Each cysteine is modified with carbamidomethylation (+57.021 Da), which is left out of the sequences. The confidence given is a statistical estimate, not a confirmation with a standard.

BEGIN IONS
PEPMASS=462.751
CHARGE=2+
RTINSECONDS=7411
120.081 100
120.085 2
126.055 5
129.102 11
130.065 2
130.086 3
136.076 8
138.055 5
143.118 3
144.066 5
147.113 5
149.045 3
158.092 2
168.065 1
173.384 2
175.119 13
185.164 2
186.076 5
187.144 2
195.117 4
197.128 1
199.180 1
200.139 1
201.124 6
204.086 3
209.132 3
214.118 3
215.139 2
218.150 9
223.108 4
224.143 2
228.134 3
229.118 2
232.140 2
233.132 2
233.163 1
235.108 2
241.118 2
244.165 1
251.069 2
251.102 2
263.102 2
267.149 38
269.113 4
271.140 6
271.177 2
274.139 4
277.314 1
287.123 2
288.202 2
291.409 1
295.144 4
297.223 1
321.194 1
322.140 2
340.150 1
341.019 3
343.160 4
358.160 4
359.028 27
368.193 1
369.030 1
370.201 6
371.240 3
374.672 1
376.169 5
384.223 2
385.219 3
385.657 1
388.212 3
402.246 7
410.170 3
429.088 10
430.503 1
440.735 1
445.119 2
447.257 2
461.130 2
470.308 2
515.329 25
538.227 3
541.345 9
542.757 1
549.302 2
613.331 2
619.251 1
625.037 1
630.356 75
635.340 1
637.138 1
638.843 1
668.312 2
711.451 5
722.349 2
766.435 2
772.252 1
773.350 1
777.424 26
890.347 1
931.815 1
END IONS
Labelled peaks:
175.12 → y1
288.20 → y2
402.25 → y3
515.33 → y4
630.36 → y5
777.42 → y6
295.14 → b2
410.17 → b3
158.09 → y1-NH3
271.18 → y2-NH3
385.22 → y3-NH3
613.33 → y5-NH3
267.15 → a2
200.14 → int. IN-CO
201.12 → int. DI-CO
228.13 → int. IN
229.12 → int. DI
235.11 → int. FD-CO
263.10 → int. FD
343.16 → int. DIN
120.08 → immonium F
Top candidate: FFDINLR
Reliability: 99%
Modified residues: none
Calculated mass: 923.4865 Da
Explained intensity: 57%
Cleavages seen: 6 of 6
Measured neutral mass: 923.487 Da

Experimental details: Sample conditions: organism: human gut microbiota; material: fecal microbes (stool). enzyme=trypsin. Acquisition: HCD on Orbitrap Fusion.